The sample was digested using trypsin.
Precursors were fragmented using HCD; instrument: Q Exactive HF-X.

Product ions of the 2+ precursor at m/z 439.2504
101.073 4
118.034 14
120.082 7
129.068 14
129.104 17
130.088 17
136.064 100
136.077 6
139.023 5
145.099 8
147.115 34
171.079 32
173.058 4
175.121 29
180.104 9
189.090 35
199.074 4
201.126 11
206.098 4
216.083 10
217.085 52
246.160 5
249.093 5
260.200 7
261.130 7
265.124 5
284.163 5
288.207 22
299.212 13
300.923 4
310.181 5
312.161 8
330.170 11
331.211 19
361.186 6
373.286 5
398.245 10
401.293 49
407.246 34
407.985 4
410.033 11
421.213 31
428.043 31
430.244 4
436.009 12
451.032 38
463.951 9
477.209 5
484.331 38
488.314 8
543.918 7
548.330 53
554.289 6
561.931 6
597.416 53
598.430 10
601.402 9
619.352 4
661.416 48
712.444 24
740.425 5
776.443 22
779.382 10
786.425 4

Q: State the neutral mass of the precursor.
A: A neutral mass of 876.486 Da follows from (m/z − 1.00728) × 2.

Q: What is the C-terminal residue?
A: Arginine, written R.

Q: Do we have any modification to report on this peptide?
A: Yes. What should be reported: oxidation on M4.

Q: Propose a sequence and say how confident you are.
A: TDLM[Oxidation]ILR
Assignment confidence: 99%

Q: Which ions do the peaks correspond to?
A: 175.121 (y1); 189.090 (a2); 199.074 (b2-18); 217.085 (b2); 288.207 (y2); 299.212 (y5-64^2+); 312.161 (b3-18); 330.170 (b3); 331.211 (y5^2+); 401.293 (y3); 430.244 (precursor-18^2+); 477.209 (b4); 484.331 (y4-64); 548.330 (y4); 597.416 (y5-64); 661.416 (y5); 712.444 (y6-64); 776.443 (y6)

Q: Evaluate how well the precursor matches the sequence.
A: From the calculated m/z, 439.2442, an error of +14.1 ppm follows.